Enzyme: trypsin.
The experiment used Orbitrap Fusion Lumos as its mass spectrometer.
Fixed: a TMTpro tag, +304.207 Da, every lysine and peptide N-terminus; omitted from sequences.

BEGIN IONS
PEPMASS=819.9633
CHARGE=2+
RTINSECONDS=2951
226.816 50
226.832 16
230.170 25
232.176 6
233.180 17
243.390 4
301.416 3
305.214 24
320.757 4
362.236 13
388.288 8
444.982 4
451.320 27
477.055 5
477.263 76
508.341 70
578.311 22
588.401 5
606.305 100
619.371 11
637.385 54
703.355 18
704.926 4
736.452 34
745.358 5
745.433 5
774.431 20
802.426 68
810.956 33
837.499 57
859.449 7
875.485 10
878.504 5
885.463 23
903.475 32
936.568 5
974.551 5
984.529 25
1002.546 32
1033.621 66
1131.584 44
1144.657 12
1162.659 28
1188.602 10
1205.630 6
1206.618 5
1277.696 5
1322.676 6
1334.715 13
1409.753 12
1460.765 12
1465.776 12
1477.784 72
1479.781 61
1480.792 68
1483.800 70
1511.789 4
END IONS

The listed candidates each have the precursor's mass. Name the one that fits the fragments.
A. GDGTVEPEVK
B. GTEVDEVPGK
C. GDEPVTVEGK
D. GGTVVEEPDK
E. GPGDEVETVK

C (GDEPVTVEGK).

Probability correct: 99%
Peak assignments: 305.214 (whole tag), 362.236 (b1), 451.320 (y1), 477.263 (b2), 508.341 (y2), 578.311 (a3), 606.305 (b3), 619.371 (y3-H2O), 637.385 (y3), 703.355 (b4), 736.452 (y4), 774.431 (a5), 802.426 (b5), 810.956 (prec-H2O²⁺), 837.499 (y5), 875.485 (a6), 885.463 (b6-H2O), 903.475 (b6), 936.568 (y6), 974.551 (a7), 984.529 (b7-H2O), 1002.546 (b7), 1033.621 (y7), 1131.584 (b8), 1144.657 (y8-H2O), 1162.659 (y8), 1188.602 (b9), 1277.696 (y9)